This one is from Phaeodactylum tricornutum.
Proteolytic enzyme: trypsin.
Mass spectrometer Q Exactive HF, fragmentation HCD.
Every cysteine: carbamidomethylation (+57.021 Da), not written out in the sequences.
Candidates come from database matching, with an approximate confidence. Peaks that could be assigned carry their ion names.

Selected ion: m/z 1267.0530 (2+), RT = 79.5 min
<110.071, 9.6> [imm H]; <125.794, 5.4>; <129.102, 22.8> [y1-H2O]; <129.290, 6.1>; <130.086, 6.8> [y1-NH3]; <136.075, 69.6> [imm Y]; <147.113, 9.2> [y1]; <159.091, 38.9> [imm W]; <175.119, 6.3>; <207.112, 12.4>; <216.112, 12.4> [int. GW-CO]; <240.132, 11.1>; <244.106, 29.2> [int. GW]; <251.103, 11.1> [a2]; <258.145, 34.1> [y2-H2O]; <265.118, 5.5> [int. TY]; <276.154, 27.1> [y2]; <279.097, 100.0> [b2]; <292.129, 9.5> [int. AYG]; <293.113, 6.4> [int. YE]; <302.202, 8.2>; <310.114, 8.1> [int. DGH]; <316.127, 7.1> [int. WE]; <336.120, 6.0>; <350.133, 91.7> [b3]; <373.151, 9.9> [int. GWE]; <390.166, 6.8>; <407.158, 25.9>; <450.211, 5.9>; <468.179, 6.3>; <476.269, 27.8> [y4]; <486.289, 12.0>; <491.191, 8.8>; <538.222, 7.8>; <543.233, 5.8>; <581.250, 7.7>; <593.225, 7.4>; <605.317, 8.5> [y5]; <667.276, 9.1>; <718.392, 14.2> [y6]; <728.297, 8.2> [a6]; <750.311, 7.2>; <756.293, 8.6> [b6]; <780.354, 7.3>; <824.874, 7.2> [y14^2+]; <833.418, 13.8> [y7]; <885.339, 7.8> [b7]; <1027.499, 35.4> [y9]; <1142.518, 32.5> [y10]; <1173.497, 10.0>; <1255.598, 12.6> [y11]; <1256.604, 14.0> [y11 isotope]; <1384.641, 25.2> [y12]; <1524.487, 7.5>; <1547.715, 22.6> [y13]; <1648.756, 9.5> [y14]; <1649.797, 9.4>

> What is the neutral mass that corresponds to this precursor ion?
Applying (m/z − 1.00728) × 2 yields 2532.091 Da.

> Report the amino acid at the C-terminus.
Lysine, written K.

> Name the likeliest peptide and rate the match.
YDAYGWETYEIDGHDLETVEK (confident, 99%)